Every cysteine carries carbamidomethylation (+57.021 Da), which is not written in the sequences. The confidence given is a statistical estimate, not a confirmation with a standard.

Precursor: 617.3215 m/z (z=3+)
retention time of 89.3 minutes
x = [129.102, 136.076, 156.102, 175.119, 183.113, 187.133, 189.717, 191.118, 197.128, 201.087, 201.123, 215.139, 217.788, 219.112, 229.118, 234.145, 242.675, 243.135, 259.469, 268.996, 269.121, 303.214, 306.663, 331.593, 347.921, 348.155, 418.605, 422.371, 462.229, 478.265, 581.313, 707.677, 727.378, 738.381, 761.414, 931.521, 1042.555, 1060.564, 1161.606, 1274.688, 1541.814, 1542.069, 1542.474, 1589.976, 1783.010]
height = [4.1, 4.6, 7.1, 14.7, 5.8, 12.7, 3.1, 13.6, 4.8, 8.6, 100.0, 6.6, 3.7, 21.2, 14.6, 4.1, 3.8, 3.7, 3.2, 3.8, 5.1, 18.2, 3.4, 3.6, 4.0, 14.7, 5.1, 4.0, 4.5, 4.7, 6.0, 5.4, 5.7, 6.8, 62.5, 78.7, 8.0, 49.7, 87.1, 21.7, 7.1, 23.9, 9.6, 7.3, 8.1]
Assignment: DIFAEITEGISELEKR (prob. 99%)
Chemical formula: C81H132N20O29
Precursor mass error: -2.3 ppm
Protein: Uncharacterized protein (FUT82_04485, A0A0B7GW31)
Residues: 178-193
Stretches of unproven order: D1-I2, F3-E5, G9-I10, S11-E14
Matched peaks: y1 at 175.119, internal FA-CO at 191.118, internal IT-H2O at 197.128, internal AE at 201.087, a2 at 201.123, internal IT at 215.139, internal FA at 219.112, b2 at 229.118, internal EI at 243.135, y2 at 303.214, internal FAE at 348.155, y10^2 at 581.313, y6 at 761.414, y8 at 931.521, y9-H2O at 1042.555, y9 at 1060.564, y10 at 1161.606, y11 at 1274.688

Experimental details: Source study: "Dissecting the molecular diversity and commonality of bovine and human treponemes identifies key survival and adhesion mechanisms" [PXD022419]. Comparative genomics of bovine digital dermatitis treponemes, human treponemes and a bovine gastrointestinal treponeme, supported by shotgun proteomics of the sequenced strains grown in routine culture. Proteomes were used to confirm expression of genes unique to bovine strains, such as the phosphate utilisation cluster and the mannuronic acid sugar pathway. Sample conditions: organism: Treponema phagedenis; material: cell pellet. Digest: trypsin. Tandem mass spectra were obtained on Q Exactive.